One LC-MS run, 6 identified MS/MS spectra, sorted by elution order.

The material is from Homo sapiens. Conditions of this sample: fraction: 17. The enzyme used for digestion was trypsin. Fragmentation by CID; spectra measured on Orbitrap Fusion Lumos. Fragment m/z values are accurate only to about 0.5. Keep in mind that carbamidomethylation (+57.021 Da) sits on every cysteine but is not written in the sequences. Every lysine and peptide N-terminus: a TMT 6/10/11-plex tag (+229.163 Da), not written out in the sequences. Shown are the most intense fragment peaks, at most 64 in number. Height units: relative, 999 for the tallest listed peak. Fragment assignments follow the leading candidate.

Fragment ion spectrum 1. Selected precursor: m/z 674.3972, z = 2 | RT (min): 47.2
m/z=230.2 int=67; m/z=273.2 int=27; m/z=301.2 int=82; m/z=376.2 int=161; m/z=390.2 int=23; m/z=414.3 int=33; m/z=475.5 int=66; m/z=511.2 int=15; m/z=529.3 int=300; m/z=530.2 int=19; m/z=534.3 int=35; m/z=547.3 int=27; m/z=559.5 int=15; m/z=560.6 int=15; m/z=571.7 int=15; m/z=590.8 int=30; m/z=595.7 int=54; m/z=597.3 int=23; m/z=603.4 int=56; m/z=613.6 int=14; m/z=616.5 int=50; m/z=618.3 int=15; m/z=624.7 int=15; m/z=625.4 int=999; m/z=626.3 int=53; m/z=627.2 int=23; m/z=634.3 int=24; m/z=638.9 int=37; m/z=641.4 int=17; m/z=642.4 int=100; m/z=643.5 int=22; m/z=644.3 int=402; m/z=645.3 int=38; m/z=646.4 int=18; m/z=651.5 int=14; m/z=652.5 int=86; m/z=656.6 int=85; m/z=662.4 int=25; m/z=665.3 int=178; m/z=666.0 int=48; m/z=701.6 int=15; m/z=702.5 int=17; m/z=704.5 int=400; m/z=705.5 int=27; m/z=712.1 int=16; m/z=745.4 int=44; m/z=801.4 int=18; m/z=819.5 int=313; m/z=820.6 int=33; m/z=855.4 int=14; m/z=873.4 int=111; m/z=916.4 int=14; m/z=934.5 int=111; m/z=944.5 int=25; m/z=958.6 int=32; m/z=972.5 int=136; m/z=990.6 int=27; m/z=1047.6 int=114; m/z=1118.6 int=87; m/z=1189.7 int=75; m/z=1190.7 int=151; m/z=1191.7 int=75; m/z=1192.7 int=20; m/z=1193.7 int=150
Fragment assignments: {"376.2": "y1 +K", "475.5": "y2 +V", "603.4": "y3 +Q", "704.5": "y4 +T", "819.5": "y5 +D", "934.5": "y6 +D", "1047.6": "y7 +L", "301.2": "b1 +A", "414.3": "b2 +L", "529.3": "b3 +D", "644.3": "b4 +D", "745.4": "b5 +T", "873.4": "b6 +Q", "972.5": "b7 +V", "801.4": "y5-H2O", "855.4": "b6-H2O", "273.2": "a1", "944.5": "a7", "665.3": "parent-H2O(2+)", "530.2": "b3 M+1", "645.3": "b4 M+1", "705.5": "y4 M+1", "820.6": "y5 M+1"}
Assignment: ALDDTQVK
Chance of being right: 99%
Precursor mass error: -0.9 ppm
Protein: UDP-glucose:glycoprotein glucosyltransferase 2 (UGGT2, Q9NYU1)

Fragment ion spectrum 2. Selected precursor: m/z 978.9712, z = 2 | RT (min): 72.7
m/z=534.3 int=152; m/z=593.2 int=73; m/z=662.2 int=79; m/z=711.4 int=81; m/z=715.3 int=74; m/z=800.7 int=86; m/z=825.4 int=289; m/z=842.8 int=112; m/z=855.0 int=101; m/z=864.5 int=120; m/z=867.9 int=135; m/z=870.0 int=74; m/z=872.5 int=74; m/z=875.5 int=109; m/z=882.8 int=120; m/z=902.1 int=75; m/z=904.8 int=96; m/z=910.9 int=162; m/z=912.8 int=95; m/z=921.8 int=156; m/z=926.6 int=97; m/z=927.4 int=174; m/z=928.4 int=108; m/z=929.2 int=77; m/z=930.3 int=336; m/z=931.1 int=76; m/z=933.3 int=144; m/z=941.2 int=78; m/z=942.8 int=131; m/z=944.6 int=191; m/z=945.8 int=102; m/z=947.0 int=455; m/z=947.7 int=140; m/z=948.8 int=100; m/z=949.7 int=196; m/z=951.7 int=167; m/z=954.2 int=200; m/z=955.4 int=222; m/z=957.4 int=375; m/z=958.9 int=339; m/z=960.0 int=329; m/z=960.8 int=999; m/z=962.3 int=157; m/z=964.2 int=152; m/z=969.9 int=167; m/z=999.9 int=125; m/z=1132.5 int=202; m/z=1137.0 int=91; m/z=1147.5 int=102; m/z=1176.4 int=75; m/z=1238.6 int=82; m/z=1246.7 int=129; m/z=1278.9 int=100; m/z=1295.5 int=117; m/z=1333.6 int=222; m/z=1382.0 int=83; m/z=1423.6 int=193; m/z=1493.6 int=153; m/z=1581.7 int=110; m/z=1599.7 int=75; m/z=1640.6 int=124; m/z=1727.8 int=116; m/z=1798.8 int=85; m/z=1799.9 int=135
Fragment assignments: {"534.3": "y3 +ASK", "662.2": "y4 +Q", "1246.7": "y8", "1333.6": "y9 +S", "1493.6": "y10 +C", "1640.6": "y11 +F", "711.4": "b4", "1295.5": "b8", "1423.6": "b9 +Q", "1581.7": "b11 +AS", "955.4": "b6-NH3", "825.4": "b5 or y5", "1132.5": "y7 or b7", "969.9": "parent-H2O(2+)"}
Assignment: SFCSNFCYQASK
Chance of being right: 99%
Precursor mass error: +0.2 ppm
Protein: Putative RNA polymerase II subunit B1 CTD phosphatase RPAP2 (RPAP2, Q8IXW5)

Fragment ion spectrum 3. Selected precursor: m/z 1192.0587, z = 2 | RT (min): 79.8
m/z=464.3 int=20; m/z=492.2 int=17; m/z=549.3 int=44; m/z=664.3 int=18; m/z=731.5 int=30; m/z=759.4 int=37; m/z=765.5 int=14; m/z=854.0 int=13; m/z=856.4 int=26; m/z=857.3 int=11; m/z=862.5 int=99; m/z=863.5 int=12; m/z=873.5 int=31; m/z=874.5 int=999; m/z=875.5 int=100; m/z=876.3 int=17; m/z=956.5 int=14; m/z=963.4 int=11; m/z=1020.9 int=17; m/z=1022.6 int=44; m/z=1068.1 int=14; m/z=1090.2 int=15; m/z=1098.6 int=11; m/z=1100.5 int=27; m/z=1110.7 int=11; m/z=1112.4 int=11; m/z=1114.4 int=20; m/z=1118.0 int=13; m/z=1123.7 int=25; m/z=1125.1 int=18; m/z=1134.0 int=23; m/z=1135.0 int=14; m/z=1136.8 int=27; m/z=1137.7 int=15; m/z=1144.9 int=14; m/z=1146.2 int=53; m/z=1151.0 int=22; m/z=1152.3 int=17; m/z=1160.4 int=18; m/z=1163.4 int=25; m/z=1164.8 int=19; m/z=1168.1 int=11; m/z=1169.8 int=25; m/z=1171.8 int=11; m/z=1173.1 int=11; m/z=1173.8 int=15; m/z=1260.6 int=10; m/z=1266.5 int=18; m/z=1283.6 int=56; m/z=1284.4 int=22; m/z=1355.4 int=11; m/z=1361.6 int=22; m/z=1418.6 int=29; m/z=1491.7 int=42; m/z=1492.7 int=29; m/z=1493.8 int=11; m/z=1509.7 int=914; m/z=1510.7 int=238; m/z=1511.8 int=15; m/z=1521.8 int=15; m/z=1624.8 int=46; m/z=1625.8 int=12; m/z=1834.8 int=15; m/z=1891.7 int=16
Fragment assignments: {"765.5": "y4", "862.5": "y5 +P", "1022.6": "y6 +C", "1123.7": "y7 +T", "1283.6": "y8 +C", "1509.7": "y10 +PE", "1624.8": "y11 +D", "549.3": "b3 +DFG", "759.4": "b5 +PI", "874.5": "b6 +D", "1100.5": "b8 +PE", "1260.6": "b9 +C", "1361.6": "b10 +T", "1491.7": "y10-H2O", "856.4": "b6-H2O", "731.5": "a5", "857.3": "b6-H2O M+1", "863.5": "y5 M+1", "875.5": "b6 M+1", "1284.4": "y8 M+1", "1510.7": "y10 M+1", "1625.8": "y11 M+1"}
Assignment: DFGPIDPECTCPTCQK
Chance of being right: 99%
Precursor mass error: -1.3 ppm
Protein: Queuine tRNA-ribosyltransferase catalytic subunit 1 (QTRT1, Q9BXR0)

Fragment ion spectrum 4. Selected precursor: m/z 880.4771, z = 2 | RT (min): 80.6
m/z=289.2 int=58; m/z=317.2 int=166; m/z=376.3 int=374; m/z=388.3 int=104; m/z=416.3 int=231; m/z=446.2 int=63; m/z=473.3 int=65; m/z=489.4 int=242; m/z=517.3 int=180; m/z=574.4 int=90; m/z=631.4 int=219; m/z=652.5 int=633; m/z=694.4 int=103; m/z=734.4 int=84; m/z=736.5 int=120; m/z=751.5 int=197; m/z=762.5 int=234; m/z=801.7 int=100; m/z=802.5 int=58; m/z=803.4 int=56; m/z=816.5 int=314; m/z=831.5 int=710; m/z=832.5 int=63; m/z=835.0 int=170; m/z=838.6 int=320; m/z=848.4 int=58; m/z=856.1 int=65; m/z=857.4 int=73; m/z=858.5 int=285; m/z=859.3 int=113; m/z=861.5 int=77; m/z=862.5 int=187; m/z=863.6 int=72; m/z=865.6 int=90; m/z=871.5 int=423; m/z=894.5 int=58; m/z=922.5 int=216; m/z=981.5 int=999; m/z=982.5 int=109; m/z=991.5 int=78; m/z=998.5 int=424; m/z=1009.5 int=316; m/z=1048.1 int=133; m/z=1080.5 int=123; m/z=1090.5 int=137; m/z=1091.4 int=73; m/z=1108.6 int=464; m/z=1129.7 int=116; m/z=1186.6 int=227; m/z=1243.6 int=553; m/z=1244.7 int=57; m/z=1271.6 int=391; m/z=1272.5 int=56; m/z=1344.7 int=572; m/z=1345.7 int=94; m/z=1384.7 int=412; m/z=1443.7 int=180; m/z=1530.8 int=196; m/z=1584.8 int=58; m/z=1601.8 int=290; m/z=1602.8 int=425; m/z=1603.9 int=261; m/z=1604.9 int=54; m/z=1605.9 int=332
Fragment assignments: {"376.3": "y1 +K", "652.5": "y3 +YL", "751.5": "y4 +V", "838.6": "y5 +S", "998.5": "y6 +C", "1129.7": "y7 +M", "1186.6": "y8 +G", "1243.6": "y9 +G", "1344.7": "y10 +T", "1443.7": "y11 +V", "317.2": "b1 +S", "416.3": "b2 +V", "517.3": "b3 +T", "574.4": "b4 +G", "631.4": "b5 +G", "762.5": "b6 +M", "922.5": "b7 +C", "1009.5": "b8 +S", "1108.6": "b9 +V", "1271.6": "b10 +Y", "1384.7": "b11 +L", "991.5": "b8-H2O", "1090.5": "b9-H2O", "289.2": "a1", "388.3": "a2", "894.5": "a7", "1080.5": "a9", "489.4": "y2 or a3", "734.4": "a6 or y4-NH3", "981.5": "y6-NH3 or a8", "871.5": "parent-H2O(2+)", "1091.4": "b9-H2O M+1", "1244.7": "y9 M+1", "1272.5": "b10 M+1", "1345.7": "y10 M+1"}
Assignment: SVTGGMCSVYLK
Chance of being right: 99%
Precursor mass error: -1.0 ppm
Protein: Transcription elongation factor SPT5 (SUPT5H, O00267)

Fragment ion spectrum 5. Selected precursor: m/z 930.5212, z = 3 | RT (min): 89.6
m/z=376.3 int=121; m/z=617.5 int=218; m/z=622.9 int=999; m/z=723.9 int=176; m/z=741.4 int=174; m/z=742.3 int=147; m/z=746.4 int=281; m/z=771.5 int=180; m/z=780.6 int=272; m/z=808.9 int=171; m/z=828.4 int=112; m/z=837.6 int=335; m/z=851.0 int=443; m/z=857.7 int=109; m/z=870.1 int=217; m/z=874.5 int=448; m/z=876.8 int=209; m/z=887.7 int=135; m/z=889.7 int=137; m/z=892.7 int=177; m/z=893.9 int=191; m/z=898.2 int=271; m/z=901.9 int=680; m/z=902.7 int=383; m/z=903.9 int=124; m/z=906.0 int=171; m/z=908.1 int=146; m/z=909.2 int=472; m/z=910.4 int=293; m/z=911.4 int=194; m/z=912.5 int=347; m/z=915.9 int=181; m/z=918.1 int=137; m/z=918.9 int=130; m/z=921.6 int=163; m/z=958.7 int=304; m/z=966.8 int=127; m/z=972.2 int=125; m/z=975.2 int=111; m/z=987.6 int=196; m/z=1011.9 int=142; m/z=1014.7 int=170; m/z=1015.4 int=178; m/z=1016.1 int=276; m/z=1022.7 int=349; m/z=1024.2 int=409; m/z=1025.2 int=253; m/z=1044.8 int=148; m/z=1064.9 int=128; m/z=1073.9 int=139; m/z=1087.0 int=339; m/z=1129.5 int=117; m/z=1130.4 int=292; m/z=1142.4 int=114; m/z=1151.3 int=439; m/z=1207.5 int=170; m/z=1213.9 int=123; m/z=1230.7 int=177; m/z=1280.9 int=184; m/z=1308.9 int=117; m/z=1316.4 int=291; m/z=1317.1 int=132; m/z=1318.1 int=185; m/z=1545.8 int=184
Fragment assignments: {"376.3": "y1 +K", "617.5": "y3 +QL", "746.4": "y4 +E", "874.5": "y5 +Q", "987.6": "y6 +L", "1230.7": "y8 +NE", "1545.8": "y11 +TTL", "1073.9": "y14(2+) +KQD", "1129.5": "b6", "622.9": "b7(2+) +D", "723.9": "b9(2+) +TT", "780.6": "b10(2+) +L", "837.6": "b11(2+) +N", "901.9": "b12(2+) +E", "958.7": "b13(2+) +L", "1022.7": "b14(2+) +Q", "1087.0": "b15(2+) +E", "1151.3": "b16(2+) +Q", "771.5": "b10-H2O(2+)", "828.4": "b11-H2O(2+)"}
Assignment: EEGVKQDTTLNELQEQLK
Chance of being right: 99%
Precursor mass error: -0.3 ppm
Protein: Golgin subfamily A member 4 (GOLGA4, Q13439)

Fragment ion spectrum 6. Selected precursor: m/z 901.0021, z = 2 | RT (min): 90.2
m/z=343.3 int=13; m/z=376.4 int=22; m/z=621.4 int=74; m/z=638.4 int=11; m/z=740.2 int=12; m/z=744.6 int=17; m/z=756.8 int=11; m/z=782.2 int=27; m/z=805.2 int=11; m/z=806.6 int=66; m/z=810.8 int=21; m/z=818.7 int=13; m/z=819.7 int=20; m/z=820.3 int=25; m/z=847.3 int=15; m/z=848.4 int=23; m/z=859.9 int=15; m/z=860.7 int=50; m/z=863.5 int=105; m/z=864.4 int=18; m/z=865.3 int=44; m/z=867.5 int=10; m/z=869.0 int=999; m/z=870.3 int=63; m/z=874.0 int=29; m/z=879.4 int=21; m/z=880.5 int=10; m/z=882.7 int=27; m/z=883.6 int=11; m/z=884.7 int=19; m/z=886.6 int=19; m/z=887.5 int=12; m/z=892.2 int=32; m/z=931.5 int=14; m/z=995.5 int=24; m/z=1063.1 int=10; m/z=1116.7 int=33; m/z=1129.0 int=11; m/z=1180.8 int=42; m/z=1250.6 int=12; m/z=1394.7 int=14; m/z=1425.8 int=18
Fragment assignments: {"376.4": "y1 +K", "638.4": "y3 +YV", "806.6": "y5 +PA", "1180.8": "y8 +LNM[+15.9949]", "995.5": "b6", "1425.8": "b10", "892.2": "parent-H2O(2+)"}
Assignment: LYDLNM[+15.9949]PAYVK
Chance of being right: 90%
Precursor mass error: -0.1 ppm
Protein: SH2/SH3 adapter protein NCK1 (NCK1, P16333)